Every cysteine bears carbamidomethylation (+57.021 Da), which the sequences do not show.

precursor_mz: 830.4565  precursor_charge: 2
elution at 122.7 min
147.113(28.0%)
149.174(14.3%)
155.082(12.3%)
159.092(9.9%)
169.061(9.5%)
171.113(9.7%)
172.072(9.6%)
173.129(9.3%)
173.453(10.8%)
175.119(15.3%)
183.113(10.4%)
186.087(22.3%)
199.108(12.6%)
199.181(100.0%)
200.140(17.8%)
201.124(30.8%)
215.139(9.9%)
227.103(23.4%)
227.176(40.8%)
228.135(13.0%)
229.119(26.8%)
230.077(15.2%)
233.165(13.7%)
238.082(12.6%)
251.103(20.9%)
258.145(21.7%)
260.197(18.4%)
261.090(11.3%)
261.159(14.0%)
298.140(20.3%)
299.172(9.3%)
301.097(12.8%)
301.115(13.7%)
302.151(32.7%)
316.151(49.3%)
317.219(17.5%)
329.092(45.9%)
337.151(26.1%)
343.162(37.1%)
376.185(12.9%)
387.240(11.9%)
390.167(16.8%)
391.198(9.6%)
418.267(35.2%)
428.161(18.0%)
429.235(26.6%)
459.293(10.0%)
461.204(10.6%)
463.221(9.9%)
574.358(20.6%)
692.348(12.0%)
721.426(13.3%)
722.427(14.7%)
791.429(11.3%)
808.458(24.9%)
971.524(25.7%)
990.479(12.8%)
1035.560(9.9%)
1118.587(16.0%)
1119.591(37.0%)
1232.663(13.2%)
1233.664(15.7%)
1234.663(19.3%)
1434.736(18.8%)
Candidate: IISDIFYSFGVTGLK
Confidence in the match: 99%
Modified residues: none
Elemental formula: C80H122N16O22
Calculated mass: 1658.8920 Da
Explained intensity: 40%
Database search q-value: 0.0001
Neutral mass: 1658.898 Da
Stretches of unproven order: S3-D4, G10-V11
Labelled peaks: a2 at 199.181; int ISD at 316.151; b2 at 227.176; y4 at 418.267; y1 at 147.113; b4 at 429.235; y9 at 971.524; y8 at 808.458; int GVT at 258.145; y6 at 574.358; int ISD-H2O at 298.140; y2 at 260.197; y3 at 317.219; y10 at 1118.587; y7 at 721.426; int DIF at 376.185; y8-NH3 at 791.429; int SDIF at 463.221; int SFGV at 391.198

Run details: Organism: Fusobacterium nucleatum subsp. nucleatum ATCC 23726. Experimental condition: strain: ATCC 23726; material: cells; genome: NZ_CP028109.1. Proteins were proteolysed with trypsin. Acquired on Orbitrap Fusion with HCD.